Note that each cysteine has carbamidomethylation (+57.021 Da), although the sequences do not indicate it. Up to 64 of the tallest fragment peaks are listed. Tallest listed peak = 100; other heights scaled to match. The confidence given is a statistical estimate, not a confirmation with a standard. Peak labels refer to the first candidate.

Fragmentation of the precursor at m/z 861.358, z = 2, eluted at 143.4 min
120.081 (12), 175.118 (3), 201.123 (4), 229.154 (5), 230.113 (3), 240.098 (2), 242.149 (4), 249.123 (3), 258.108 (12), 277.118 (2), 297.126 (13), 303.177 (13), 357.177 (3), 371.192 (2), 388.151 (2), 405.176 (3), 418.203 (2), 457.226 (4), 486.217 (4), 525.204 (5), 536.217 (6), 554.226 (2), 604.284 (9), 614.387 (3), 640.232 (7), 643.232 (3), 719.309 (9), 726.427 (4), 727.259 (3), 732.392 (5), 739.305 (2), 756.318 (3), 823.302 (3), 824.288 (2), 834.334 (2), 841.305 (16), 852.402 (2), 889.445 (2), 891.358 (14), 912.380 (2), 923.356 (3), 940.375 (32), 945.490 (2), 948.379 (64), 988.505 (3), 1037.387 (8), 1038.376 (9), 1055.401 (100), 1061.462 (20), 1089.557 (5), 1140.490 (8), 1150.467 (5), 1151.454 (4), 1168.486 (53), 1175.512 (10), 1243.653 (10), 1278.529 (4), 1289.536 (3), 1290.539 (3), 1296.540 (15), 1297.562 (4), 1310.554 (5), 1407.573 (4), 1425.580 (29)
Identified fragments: y1 +R (175.118) | y2 +Q (303.177) | y3 +D (418.203) | y4 +W (604.284) | y5 +D (719.309) | y6 +D (834.334) | y7 +G (891.358) | y8 +G (948.379) | y9 +L (1061.462) | y10 +N (1175.512) | y11 +N(+0.98) (1290.539) | b7-H2O (643.232) | b8-H2O (756.318)
Hits:
- ATSGDN(+0.98)NLGGDDWDQR | 0.55
- ATSGDNNLGGDDWDQR picked at isotope +1 | 0.40
Species: Schaalia odontolytica

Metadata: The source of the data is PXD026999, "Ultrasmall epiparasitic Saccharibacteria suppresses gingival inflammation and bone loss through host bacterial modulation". The biological source of the sample is Schaalia odontolytica. The sample: material: cell wall; medium: brain heart infusion (BHI) broth; time: 24 h growth; extract: mutanolysin-released cell wall proteins. Digestion protease: trypsin. Mass spectrometer used: Orbitrap Fusion.